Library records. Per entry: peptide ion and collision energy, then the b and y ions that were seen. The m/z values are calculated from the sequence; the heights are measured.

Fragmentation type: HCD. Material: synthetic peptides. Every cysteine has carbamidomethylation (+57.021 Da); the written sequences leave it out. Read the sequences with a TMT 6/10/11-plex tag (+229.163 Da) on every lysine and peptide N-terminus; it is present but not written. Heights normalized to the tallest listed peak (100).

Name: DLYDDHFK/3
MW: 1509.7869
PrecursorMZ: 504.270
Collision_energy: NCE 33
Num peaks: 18
330.705 30 y3(2+)
345.197 10 b1
376.276 54 y1
388.219 22 y4(2+)
445.732 3 y5(2+)
458.281 13 b2
494.732 22 b6(2+)
523.344 100 y2
527.264 2 y6(2+)
568.267 3 b7(2+)
583.806 4 y7(2+)
621.345 9 b3
660.403 5 y3
736.371 39 b4
775.430 1 y4
851.398 77 b5
890.457 2 y5
988.457 3 b6

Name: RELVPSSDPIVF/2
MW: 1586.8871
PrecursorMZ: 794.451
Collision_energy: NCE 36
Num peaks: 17
166.086 6 y1
265.155 6 y2
386.271 2 b1
456.279 4 b6(2+)
475.292 2 y4
499.795 1 b7(2+)
515.314 5 b2
557.309 100 b8(2+)
605.835 35 b9(2+)
628.398 6 b3
662.377 10 b10(2+)
711.911 4 b11(2+)
727.466 14 b4
911.551 2 b6
998.583 3 b7
1113.610 55 b8
1323.747 5 b10

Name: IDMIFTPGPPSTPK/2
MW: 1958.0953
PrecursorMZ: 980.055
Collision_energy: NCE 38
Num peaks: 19
343.254 16 b1
376.276 11 y1
458.281 74 b2
473.328 100 y2
505.298 2 y8(2+)
555.821 1 y9(2+)
574.376 9 y3
589.322 52 b3
661.408 3 y4
702.406 35 b4
758.461 8 y5
849.474 25 b5
855.514 21 y6
912.535 8 y7
950.522 17 b6
1009.588 26 y8
1104.596 4 b8
1110.636 3 y9
1257.704 2 y10

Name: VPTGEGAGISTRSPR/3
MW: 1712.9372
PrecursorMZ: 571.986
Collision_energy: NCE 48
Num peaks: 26
175.119 38 y1
258.156 4 y4(2+)
272.172 24 y2
308.680 3 y5(2+)
329.239 100 b1
359.204 20 y3
408.738 2 y7(2+)
426.291 3 b2
437.249 4 y8(2+)
472.767 1 y9(2+)
501.278 10 y10(2+)
515.305 3 y4
527.339 10 b3
565.799 1 y11(2+)
584.361 18 b4
594.310 3 y12(2+)
616.353 1 y5
644.834 4 y13(2+)
693.360 12 y14(2+)
703.385 3 y6
713.403 5 b5
770.425 11 b6
841.462 3 b7
873.490 2 y8
898.483 4 b8
1001.549 1 y10

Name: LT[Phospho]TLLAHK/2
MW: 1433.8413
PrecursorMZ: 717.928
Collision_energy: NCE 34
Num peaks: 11
343.254 70 b1
376.276 100 y1
513.335 76 y2
524.268 19 b2
584.372 70 y3
697.456 53 y4
738.400 10 b4
810.540 30 y5
851.484 20 b5
911.588 84 y6
922.521 17 b6

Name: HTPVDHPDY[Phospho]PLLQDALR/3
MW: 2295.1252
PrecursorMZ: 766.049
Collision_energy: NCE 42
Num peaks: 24
175.119 75 y1
234.642 3 b2(2+)
288.203 11 y2
359.240 94 y3
367.229 81 b1
390.216 12 b5(2+)
458.746 13 b6(2+)
463.277 4 y8(2+)
468.277 91 b2
474.267 18 y4
564.785 23 b8(2+)
602.326 30 y5
664.398 17 b4
686.300 11 b9(2+)
690.832 6 y11(2+)
715.410 34 y6
759.361 4 y12(2+)
779.425 100 b5
791.369 7 b11(2+)
828.494 16 y7
916.484 19 b6
925.547 67 y8
1168.576 17 y9
1380.656 11 y11

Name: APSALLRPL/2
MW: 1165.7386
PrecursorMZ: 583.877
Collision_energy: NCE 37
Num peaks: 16
229.155 50 y2
301.207 89 b1
385.256 4 y3
433.777 4 y8(2+)
469.803 93 b7(2+)
485.292 7 b3
498.340 4 y4
518.329 7 b8(2+)
556.329 39 b4
611.424 4 y5
669.413 50 b5
682.461 7 y6
769.493 7 y7
782.497 21 b6
866.546 100 y8
938.598 7 b7

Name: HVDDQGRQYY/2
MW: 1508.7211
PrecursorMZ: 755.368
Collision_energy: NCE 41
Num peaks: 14
182.081 16 y1
345.145 9 y2
367.229 82 b1
466.298 21 b2
581.324 53 b3
629.304 10 y4
686.326 11 y5
696.351 82 b4
814.384 100 y6
824.410 20 b5
881.431 17 b6
929.411 52 y7
1044.438 14 y8
1143.506 30 y9

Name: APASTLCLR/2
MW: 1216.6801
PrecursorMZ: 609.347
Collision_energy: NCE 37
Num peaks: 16
175.119 41 y1
288.203 7 y2
301.207 79 b1
398.260 2 b2
448.234 4 y3
459.247 2 y8(2+)
469.297 6 b3
556.329 8 b4
561.318 4 y4
657.377 28 b5
662.365 2 y5
749.397 8 y6
770.461 20 b6
820.435 8 y7
917.487 100 y8
930.492 15 b7

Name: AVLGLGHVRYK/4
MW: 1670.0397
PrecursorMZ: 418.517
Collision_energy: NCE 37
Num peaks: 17
301.207 78 b1
311.194 12 y5(3+)
330.201 6 y6(3+)
348.224 4 y3(2+)
367.896 1 y7(3+)
376.276 9 y1
397.758 21 y4(2+)
400.276 100 b2
466.287 13 y5(2+)
494.798 63 y6(2+)
513.360 14 b3
539.339 8 y2
551.340 12 y7(2+)
570.381 33 b4
579.851 41 y8(2+)
636.393 4 y9(2+)
740.487 1 b6

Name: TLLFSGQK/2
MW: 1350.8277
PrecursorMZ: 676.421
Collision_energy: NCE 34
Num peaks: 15
331.218 91 b1
376.276 50 y1
398.232 1 y5(2+)
444.302 100 b2
504.334 14 y2
557.386 95 b3
561.356 44 y3
648.388 81 y4
704.454 41 b4
791.486 17 b5
795.456 71 y5
848.508 7 b6
908.540 37 y6
976.567 9 b7
1021.624 23 y7